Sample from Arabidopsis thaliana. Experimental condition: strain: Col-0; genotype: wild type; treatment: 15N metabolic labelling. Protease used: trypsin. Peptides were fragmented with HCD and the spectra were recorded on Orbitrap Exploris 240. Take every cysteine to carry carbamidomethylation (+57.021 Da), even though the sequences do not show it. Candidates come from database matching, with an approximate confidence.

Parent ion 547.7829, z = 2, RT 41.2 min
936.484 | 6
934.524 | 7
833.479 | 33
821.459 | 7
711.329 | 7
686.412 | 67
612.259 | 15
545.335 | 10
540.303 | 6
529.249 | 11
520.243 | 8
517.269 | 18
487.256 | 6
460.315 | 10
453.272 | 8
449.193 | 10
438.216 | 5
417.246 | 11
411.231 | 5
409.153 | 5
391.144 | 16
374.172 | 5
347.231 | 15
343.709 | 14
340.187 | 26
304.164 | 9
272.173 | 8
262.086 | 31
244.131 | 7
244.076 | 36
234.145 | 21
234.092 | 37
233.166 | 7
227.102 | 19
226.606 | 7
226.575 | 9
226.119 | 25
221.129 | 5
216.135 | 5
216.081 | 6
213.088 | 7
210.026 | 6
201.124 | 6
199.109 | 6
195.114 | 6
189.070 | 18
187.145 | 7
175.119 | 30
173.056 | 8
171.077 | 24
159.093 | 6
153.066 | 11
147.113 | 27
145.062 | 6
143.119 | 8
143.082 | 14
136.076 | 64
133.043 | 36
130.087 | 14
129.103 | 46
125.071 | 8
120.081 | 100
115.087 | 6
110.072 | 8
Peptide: CTFPEILSK
Reliability: confident, 99%
Calculated monoisotopic mass: 1093.5478 Da
Precursor error: +3.2 ppm
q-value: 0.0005
Neutral mass: 1093.551 Da
Peptide ends: one end was not made by the enzyme
Assignments:
147.113  y1
234.145  y2
347.231  y3
460.315  y4
686.412  y6
343.709  y6++
833.479  y7
417.246  y7++
934.524  y8
262.086  b2
409.153  b3
129.103  y1-H2O
130.087  y1-NH3
216.135  y2-H2O
244.076  b2-H2O
391.144  b3-H2O
133.043  a1
234.092  a2
199.109  int PE-CO
201.124  int LS
227.102  int PE
340.187  int PEI
374.172  int FPE
453.272  int PEIL
487.256  int FPEI
540.303  int PEILS
120.081  F immonium